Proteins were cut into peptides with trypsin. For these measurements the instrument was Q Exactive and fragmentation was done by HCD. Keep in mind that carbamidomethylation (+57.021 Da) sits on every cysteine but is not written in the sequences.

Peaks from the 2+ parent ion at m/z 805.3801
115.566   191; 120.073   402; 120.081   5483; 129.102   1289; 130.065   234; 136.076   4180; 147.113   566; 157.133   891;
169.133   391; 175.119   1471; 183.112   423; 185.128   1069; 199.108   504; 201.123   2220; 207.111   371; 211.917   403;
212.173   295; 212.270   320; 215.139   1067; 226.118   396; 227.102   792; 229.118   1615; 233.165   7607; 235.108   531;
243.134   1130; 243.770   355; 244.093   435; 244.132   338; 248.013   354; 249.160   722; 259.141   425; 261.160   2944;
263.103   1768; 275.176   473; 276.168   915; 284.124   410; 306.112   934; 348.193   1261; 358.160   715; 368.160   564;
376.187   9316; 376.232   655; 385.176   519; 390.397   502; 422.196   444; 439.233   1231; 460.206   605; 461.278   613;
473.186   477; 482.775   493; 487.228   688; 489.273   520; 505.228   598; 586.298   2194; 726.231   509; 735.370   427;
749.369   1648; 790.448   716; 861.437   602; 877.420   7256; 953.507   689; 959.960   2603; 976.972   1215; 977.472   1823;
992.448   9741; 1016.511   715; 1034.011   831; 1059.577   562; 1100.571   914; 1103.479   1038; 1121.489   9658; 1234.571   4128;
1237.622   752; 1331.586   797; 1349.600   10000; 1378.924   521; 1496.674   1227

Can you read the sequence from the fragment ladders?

For precursor m/z 805.3801 and charge 2+: neutral mass 1608.746 Da.

y-ion series, C-terminus onward, starting at 19.018 (water plus a proton):
y1 175.119: +156.101 = R
y2 276.168: +101.049 = T
y3 439.233: +163.065 = Y
y4 586.298: +147.065 = F
y 877.420: +291.122 = tentatively Q + Y, order unknown
y 992.448: +115.028 = D
y 1121.489: +129.041 = E
y 1234.571: +113.082 = L/I
y 1349.600: +115.029 = D
y 1496.674: +147.074 = F
Whole peptide (MH+) minus the last y ion: 113.08 = L/I

b ions read from the N-terminal end; the starting point is a proton (1.007):
b2 261.160: +260.153 = tentatively F + L/I, order unknown
b3 376.187: +115.027 = D
b4 489.273: +113.086 = L/I

These steps get as far as LFDLED(291.122 Da)FYTR, leaving the gaps open. Leu and Ile weigh the same, so both are written L.

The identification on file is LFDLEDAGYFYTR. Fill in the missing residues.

291.122: AGY, 291.122 by calculation
The whole peptide comes to 1608.746 Da, against 1608.746 measured.

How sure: high
What each peak is:
120.081 → imm(F)
136.076 → imm(Y)
175.119 → y1
201.123 → internal DL-CO
215.139 → internal LE-CO
229.118 → internal DL
233.165 → a2
235.108 → internal FD-CO
243.134 → internal LE
244.093 → internal DAG
259.141 → y2-NH3
261.160 → b2
263.103 → internal FD
276.168 → y2
348.193 → a3
358.160 → internal DLE
368.160 → internal GYF
376.187 → b3
439.233 → y3
461.278 → a4
473.186 → internal DLED
489.273 → b4
505.228 → internal FDLE
586.298 → y4
877.420 → y7
992.448 → y8
1103.479 → y9-H2O
1121.489 → y9
1234.571 → y10
1331.586 → y11-H2O
1349.600 → y11
1496.674 → y12